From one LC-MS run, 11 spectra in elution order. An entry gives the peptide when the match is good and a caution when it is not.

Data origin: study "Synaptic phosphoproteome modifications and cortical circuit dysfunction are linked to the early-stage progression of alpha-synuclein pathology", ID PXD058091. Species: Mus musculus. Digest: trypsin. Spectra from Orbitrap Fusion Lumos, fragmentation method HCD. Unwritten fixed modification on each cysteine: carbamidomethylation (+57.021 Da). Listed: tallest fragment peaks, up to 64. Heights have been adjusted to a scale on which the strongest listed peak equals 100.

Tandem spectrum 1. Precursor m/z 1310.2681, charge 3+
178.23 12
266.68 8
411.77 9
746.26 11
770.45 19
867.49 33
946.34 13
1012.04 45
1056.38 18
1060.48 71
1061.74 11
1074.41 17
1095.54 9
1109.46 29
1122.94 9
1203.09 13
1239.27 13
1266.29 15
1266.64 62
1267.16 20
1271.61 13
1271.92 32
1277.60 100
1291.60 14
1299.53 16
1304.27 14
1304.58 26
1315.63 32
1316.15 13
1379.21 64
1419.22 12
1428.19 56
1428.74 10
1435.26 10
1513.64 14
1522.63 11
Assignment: DGGGENTDEAQPQPQSQS(+79.97)PSSNKRPSNSTPPPTQLSK
Conf.: 85%
Chemical formula: C156H251N50O67P
Cleavages seen: 10 of 36
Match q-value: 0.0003
Taxon: Mus musculus
Observed mass: 3927.782 Da
Stretches of unproven order: G2-D8, E9-A10, P12-Q13, P14-Q15, S16-Q17, P19-T29, P31-K37
What each peak is: {"b8": 746.26, "y7": 770.45, "y8": 867.49, "b10": 946.34, "y19^2": 1012.04, "b11-H2O": 1056.38, "b11": 1074.41, "y20^2": 1095.54, "y22^2": 1203.09, "y24-H3PO4^2": 1266.64, "y36^3": 1271.92, "precursor-H3PO4^3": 1277.60, "b13": 1299.53, "precursor-H2O^3": 1304.27, "precursor-NH3^3": 1304.58, "y24^2": 1315.63, "y26-H3PO4^2": 1379.21, "y26^2": 1428.19, "b29-H2O^2": 1522.63}

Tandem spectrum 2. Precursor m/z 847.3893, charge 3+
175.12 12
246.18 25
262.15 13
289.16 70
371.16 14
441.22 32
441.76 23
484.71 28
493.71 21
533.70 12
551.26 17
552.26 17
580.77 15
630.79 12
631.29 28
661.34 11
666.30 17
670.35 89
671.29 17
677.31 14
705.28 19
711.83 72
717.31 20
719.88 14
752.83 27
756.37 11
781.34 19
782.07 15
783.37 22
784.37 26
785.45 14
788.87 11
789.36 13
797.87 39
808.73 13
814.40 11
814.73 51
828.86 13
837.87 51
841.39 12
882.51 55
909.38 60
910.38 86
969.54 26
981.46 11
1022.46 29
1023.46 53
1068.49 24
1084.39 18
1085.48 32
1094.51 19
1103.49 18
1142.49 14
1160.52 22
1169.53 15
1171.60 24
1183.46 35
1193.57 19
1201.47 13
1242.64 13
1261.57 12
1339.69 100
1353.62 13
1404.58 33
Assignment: RSS(+79.97)QPS(+79.97)PTTVPASDSPPAKQDVK
Conf.: 50%
Alternatives: RS(+79.97)SQPS(+79.97)PTTVPASDSPPAKQDVK (prob. 40%)
Too few site-determining ions to place the modification firmly.
Taxon: Mus musculus
Observed mass: 2539.146 Da
What each peak is for the leading candidate: {"y2": 246.18, "int PASD": 371.16, "b4-H3PO4": 441.22, "y8^2": 441.76, "y13-H2O^2": 661.34, "y13^2": 670.35, "b6-H3PO4": 705.28, "y14^2": 719.88, "y7": 785.45, "precursor-H3PO4^3": 814.73, "precursor-H2O^3": 841.39, "y8": 882.51, "y9": 969.54, "b9-H2O": 1084.39, "b10-H3PO4": 1103.49, "y11": 1171.60, "b10-H2O": 1183.46, "b10": 1201.47, "y12": 1242.64, "y13": 1339.69}

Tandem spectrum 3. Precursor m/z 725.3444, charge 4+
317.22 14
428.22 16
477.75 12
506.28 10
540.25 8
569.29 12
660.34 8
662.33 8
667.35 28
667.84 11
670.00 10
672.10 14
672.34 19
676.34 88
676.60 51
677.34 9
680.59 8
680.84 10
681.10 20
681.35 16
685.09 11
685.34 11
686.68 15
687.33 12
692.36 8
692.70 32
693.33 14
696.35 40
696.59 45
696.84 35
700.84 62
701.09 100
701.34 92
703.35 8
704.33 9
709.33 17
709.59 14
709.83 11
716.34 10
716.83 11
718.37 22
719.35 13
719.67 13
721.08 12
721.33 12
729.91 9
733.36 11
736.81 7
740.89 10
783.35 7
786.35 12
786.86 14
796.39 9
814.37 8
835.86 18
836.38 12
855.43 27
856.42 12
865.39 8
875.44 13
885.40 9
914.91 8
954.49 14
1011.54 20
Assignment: RKS(+79.97)SSS(+79.97)VHLM(+15.99)EPQTTVVHNATDGIK
Conf.: 10%
Alternatives: RKS(+79.97)SS(+79.97)SVHLM(+15.99)EPQTTVVHNATDGIK (prob. 10%); RKSS(+79.97)S(+79.97)SVHLM(+15.99)EPQTTVVHNATDGIK (prob. 10%); RKSSS(+79.97)S(+79.97)VHLM(+15.99)EPQTTVVHNATDGIK (prob. 10%)
Too few site-determining ions to place the modification firmly.
Observed mass: 2897.348 Da
What each peak is for the leading candidate: {"y3": 317.22, "y8^2": 428.22, "y9^2": 477.75, "y13^2": 692.36, "precursor-H3PO4^4": 700.84, "precursor-H3PO4^4 isotope": 701.09, "y7-NH3": 701.34, "precursor-CH4SO^4": 709.33, "precursor-CH4SO^4 isotope": 709.59, "y7": 718.37, "precursor-NH3^4": 721.08, "precursor-NH3^4 isotope": 721.33, "y14^2": 740.89, "y15-H2O^2": 796.39, "y8": 855.43, "y9": 954.49}

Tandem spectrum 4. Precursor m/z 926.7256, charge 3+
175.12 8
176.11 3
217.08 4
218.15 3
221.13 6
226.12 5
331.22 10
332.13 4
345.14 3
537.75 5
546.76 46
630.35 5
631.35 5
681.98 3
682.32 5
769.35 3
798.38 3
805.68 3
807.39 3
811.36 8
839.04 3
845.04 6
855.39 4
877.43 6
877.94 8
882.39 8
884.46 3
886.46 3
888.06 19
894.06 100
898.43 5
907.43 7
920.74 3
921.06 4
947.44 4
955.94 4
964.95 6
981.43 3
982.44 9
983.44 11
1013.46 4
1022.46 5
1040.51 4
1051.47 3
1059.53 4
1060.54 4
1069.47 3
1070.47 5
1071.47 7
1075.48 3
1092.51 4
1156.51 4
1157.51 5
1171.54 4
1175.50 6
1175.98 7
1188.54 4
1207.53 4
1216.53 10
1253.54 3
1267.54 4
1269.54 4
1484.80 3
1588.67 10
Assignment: FTGS(+79.97)FDDDAEIHRDPYGEEADRR
Conf.: 80%
Alternatives: FT(+79.97)GSFDDDAEIHRDPYGEEADRR (prob. 5%)
Too few site-determining ions to place the modification firmly.
Taxon: Mus musculus
Observed mass: 2777.155 Da
What each peak is for the leading candidate: {"y1": 175.12, "a2": 221.13, "y2": 331.22, "y9-H2O^2": 537.75, "y9^2": 546.76, "y11^2": 682.32, "y13-H2O^2": 798.38, "y13^2": 807.39, "precursor-H3PO4^3": 894.06, "y15-H2O^2": 898.43, "y15^2": 907.43, "precursor-NH3^3": 921.06, "y16-H2O^2": 955.94, "y16^2": 964.95, "y17-H2O^2": 1013.46, "y17^2": 1022.46, "y18-NH3^2": 1071.47, "y9-NH3": 1075.48, "y9": 1092.51, "b21-H3PO4^2": 1175.50, "y10": 1207.53, "y21-H3PO4^2": 1216.53, "b22-H3PO4^2": 1253.54, "b14-H3PO4": 1588.67}

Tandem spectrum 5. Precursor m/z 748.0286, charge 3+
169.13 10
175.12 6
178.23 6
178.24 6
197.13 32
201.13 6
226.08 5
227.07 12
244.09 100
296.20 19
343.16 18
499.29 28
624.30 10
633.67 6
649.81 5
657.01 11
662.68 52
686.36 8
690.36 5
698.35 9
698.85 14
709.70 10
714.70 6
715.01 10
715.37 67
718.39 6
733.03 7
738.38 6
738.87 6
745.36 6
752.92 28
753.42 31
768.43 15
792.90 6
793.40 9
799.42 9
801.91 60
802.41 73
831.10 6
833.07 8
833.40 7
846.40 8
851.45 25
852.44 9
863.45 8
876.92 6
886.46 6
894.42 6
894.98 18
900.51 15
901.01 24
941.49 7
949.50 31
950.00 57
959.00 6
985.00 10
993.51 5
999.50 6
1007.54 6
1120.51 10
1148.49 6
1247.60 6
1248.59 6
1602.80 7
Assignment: S(+79.97)ASQSSLDKLDQELKEQQK
Conf.: 45%
Alternatives: SAS(+79.97)QSSLDKLDQELKEQQK (prob. 10%)
Too few site-determining ions to place the modification firmly.
Observed mass: 2241.064 Da
What each peak is for the leading candidate: {"precursor-H3PO4^3": 715.37, "y13-NH3^2": 799.42, "y14^2": 851.45, "y15-NH3^2": 886.46, "y15^2": 894.98, "y16-H2O^2": 950.00, "y16^2": 959.00, "y17-H2O^2": 993.51, "b10-H3PO4": 999.50}

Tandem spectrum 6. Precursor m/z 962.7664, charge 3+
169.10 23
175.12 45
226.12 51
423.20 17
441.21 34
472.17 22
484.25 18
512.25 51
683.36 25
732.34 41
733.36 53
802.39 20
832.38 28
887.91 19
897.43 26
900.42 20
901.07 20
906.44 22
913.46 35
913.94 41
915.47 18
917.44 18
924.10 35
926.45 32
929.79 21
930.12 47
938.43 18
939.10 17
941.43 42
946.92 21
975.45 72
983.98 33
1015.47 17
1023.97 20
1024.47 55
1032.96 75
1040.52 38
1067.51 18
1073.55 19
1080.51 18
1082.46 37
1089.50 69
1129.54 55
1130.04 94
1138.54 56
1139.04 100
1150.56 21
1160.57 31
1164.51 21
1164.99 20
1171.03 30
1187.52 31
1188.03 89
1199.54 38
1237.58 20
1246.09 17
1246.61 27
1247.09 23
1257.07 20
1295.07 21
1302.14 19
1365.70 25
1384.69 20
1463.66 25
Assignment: SGETNGYLDGTQAEPAAGPRT(+79.97)PETAMGK
Conf.: 85%
Alternatives: SGETNGYLDGTQAEPAAGPRTPET(+79.97)AMGK (prob. 5%)
Too few site-determining ions to place the modification firmly.
Chemical formula: C116H185N34O48PS
Cleavages seen: 9 of 27
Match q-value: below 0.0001
Taxon: Mus musculus
Observed mass: 2885.277 Da
Stretches of unproven order: S1-N5, T11-Q12, A13-E14, P15-T21, P22-K28
What each peak is for the leading candidate: {"int AGP": 226.12, "b5-NH3": 472.17, "y14-H3PO4^2": 683.36, "y14^2": 732.34, "y7": 733.36, "y16^2": 832.38, "y19-H3PO4^2": 926.45, "precursor-H3PO4^3": 930.12, "y18-NH3^2": 938.43, "y18^2": 946.92, "y19^2": 975.45, "y20-H3PO4^2": 983.98, "y20^2": 1032.96, "y21-H3PO4^2": 1040.52, "y21-H2O^2": 1080.51, "y21^2": 1089.50, "y23-H3PO4^2": 1150.56, "y22^2": 1171.03, "y23^2": 1199.54, "y14-H3PO4": 1365.70, "y14": 1463.66}

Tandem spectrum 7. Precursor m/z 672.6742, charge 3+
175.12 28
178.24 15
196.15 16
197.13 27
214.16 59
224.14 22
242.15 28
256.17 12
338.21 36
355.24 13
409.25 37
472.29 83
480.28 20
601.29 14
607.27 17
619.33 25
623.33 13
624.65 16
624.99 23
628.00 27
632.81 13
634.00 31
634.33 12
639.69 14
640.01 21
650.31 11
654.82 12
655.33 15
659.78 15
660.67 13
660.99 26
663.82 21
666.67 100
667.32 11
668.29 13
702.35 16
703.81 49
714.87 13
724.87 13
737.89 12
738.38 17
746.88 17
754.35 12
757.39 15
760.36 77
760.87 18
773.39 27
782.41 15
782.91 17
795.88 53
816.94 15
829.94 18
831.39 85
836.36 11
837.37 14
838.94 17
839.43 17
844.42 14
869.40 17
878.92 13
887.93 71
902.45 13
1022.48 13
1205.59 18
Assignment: QLLAALAQSNHDTT(+79.97)PTVR
Conf.: 70%
Alternatives: QLLAALAQSNHDT(+79.97)TPTVR (prob. 25%)
Too few site-determining ions to place the modification firmly.
Taxon: Mus musculus
Observed mass: 2015.001 Da
What each peak is for the leading candidate: {"y1": 175.12, "a2": 214.16, "b2-H2O": 224.14, "b2": 242.15, "int LAA": 256.17, "b3-NH3": 338.21, "b3": 355.24, "b4-NH3": 409.25, "y4": 472.29, "b5-NH3": 480.28, "precursor-H3PO4^3": 640.01, "y12-H3PO4^2": 654.82, "y11-NH3^2": 659.78, "precursor-H2O^3": 666.67, "y11^2": 668.29, "y12^2": 703.81, "y14-H3PO4^2": 746.88, "y6": 754.35, "y13^2": 760.36, "y15-H3PO4^2": 782.41, "y15-H3PO4^2 isotope": 782.91, "y14^2": 795.88, "y15^2": 831.39, "y16-H3PO4^2": 838.94, "y7": 869.40, "y16-H2O^2": 878.92, "y16^2": 887.93}

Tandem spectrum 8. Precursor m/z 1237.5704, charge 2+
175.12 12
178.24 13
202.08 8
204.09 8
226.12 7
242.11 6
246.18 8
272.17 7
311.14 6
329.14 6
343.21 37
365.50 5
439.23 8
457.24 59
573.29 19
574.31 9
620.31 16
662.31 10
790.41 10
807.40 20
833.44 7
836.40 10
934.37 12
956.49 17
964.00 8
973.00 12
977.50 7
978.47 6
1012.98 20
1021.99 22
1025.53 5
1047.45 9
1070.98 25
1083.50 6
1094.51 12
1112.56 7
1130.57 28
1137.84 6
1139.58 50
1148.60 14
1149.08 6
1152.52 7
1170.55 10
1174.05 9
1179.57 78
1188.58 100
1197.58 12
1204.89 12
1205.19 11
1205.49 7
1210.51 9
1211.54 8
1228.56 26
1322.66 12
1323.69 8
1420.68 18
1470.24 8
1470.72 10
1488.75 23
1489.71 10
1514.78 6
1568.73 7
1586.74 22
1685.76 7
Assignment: GLYPGSSKPS(+79.97)PIYISSYSS(+79.97)PAR
Conf.: 75%
Alternatives: GLYPGSSKPS(+79.97)PIYISS(+79.97)YSSPAR (prob. 5%); GLYPGSSKPS(+79.97)PIYIS(+79.97)SYSSPAR (prob. 5%)
Too few site-determining ions to place the modification firmly.
Taxon: Mus musculus
Observed mass: 2473.126 Da
What each peak is for the leading candidate: {"y1": 175.12, "int PGS": 242.11, "int PGSS": 329.14, "y3": 343.21, "int PGSSK": 457.24, "b7": 662.31, "b8": 790.41, "y8-H3PO4": 836.40, "y8": 934.37, "b10-H3PO4": 956.49, "y19-H3PO4^2": 1021.99, "y9": 1047.45, "y19^2": 1070.98, "y20^2": 1152.52, "precursor-H3PO4^2": 1188.58, "y10": 1210.51, "precursor-H2O^2": 1228.56, "y12-H3PO4": 1322.66, "y14-H3PO4": 1586.74}

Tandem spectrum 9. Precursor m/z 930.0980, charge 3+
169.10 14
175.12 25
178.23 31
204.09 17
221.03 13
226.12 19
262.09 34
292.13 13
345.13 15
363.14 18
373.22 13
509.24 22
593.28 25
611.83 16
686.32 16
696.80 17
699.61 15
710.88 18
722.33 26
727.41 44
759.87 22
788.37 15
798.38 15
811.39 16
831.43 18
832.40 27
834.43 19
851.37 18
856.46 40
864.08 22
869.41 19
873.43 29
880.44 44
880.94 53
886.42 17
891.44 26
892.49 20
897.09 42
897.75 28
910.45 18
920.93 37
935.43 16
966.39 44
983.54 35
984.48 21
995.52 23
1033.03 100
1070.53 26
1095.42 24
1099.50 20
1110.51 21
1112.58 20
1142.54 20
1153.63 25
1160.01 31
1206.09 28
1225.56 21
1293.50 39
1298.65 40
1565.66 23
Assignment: NM(+15.99)TVEQLLTGS(+79.97)PTS(+79.97)PTVEPEKPTR
Conf.: 85%
Alternatives: NM(+15.99)TVEQLLT(+79.97)GSPTS(+79.97)PTVEPEKPTR (prob. 10%)
Too few site-determining ions to place the modification firmly.
Chemical formula: C111H188N30O47P2S
Cleavages seen: 10 of 23
Taxon: Mus musculus
Observed mass: 2787.272 Da
Stretches of unproven order: N1-M2, V4-E5, Q6-L7, L8-S11, P12-S14, P15-V17, P19-K21, P22-T23
What each peak is for the leading candidate: {"y1": 175.12, "b2": 262.09, "b3-H2O": 345.13, "b3": 363.14, "y3": 373.22, "y11-H3PO4^2": 611.83, "y13-H3PO4^2": 710.88, "y6": 727.41, "y13^2": 759.87, "b7": 832.40, "y7": 856.46, "y16-H3PO4^2": 873.43, "y19^2": 1099.50, "y10": 1153.63}

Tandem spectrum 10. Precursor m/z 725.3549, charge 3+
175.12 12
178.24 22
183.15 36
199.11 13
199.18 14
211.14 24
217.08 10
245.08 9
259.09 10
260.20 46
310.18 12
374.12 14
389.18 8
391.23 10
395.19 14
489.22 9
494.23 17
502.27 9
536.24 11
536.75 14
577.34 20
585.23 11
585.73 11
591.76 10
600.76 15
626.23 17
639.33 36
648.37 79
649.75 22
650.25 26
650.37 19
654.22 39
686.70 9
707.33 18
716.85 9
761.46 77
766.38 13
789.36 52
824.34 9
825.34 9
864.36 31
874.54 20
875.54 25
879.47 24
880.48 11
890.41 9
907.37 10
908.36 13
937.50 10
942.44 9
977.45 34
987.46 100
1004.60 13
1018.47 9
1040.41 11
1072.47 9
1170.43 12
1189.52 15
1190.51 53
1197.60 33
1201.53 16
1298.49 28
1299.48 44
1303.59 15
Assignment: M(+15.99)ES(+79.97)PIPILPLPTPDAETEK
Conf.: 90%
Chemical formula: C93H153N20O35PS
Cleavages seen: 6 of 18
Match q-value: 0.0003
Observed mass: 2173.043 Da
Stretches of unproven order: M1-I5, P6-I7, P9-L10, P13-K19
What each peak is: {"y7^2": 395.19, "y4-NH3": 489.22, "y9^2": 494.23, "b5": 654.22, "b7-H3PO4": 766.38, "y7": 789.36, "b7": 864.36, "b8-H3PO4": 879.47, "y8": 890.41, "b8": 977.45, "y9": 987.46, "y11": 1197.60}

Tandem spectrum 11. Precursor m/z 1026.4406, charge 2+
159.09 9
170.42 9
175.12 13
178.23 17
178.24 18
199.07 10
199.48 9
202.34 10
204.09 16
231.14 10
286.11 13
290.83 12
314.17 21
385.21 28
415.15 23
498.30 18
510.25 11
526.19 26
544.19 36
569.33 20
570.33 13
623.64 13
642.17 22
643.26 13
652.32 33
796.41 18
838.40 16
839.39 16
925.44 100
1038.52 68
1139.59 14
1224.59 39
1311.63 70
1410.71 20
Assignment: (+42.01)-SS(+79.97)SEEVSWISWFCGLR
Conf.: 40%
Alternatives: (+42.01)-S(+79.97)SSEEVSWISWFCGLR (prob. 35%); (+42.01)-SSS(+79.97)EEVSWISWFCGLR (prob. 25%)
Too few site-determining ions to place the modification firmly.
Observed mass: 2050.867 Da
What each peak is for the leading candidate: {"immonium W": 159.09, "y1": 175.12, "b2-H3PO4": 199.07, "b4-H3PO4": 415.15, "b5-H3PO4": 544.19, "b5": 642.17, "b6-H3PO4": 643.26, "y5": 652.32, "y6": 838.40, "y7": 925.44, "y8": 1038.52, "y9": 1224.59, "y10": 1311.63, "y11": 1410.71}